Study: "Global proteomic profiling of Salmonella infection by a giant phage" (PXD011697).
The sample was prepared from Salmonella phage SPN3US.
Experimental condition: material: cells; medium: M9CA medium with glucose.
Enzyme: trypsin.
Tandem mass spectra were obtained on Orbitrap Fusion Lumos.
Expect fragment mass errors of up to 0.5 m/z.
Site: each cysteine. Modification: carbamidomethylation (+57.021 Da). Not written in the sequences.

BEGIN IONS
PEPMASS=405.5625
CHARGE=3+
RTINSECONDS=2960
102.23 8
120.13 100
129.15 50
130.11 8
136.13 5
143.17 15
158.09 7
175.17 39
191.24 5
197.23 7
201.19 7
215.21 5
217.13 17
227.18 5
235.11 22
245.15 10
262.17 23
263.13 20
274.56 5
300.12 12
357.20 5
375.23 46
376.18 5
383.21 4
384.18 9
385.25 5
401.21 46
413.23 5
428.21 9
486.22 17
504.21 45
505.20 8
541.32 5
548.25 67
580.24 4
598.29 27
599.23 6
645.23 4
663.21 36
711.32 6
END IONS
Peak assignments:
- y7-H2O++, 401.21
- y3, 375.23
- y4, 504.21
- y1, 175.17
- b6, 598.29
- y2, 262.17
- y4-H2O, 486.22
- a2, 143.17
- b6++ or y5-H2O++, 300.12
- y2-NH3, 245.15
- y4 M+1, 505.20
- y1-NH3, 158.09
- b6 M+1, 599.23
- b7, 711.32
- y3-H2O, 357.20
- y3 M+1, 376.18
Best hit: GLKPSDIELSR [0.99]
Mods: none | Mass error: -0.8 ppm | Intensity explained: 44% | Bond coverage: 5 of 10 | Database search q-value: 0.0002 | Measured neutral mass: 1213.666 Da